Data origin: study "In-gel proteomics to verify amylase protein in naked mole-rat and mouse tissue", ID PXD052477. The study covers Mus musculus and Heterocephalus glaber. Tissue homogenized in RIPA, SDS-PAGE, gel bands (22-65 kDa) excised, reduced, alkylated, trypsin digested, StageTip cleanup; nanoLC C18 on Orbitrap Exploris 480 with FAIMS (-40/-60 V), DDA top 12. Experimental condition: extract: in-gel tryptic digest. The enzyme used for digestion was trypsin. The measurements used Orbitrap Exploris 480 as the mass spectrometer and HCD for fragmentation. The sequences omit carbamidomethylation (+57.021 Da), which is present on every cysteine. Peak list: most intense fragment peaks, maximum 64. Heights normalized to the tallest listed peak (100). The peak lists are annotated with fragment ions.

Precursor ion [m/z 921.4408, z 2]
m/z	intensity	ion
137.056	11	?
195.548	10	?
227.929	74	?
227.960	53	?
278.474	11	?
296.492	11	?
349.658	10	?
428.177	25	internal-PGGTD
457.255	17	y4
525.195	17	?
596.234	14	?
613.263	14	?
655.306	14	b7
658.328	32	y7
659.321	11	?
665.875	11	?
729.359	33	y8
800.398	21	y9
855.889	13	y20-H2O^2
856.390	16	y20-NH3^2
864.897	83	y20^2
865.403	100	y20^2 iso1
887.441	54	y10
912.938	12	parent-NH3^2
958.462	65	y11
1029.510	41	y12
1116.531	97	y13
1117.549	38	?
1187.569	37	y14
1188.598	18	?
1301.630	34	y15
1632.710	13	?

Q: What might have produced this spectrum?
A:
* LPGGTDNASAASAAGGSGPQR (99%)

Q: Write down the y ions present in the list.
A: y4, y7, y8, y9, y10, y11, y12, y13, y14, y15 and y20.

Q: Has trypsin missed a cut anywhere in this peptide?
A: The peptide contains none.

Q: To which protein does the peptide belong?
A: Neuronal pentraxin receptor (Nptxr, Q99J85, Mus musculus), residues 36 to 56.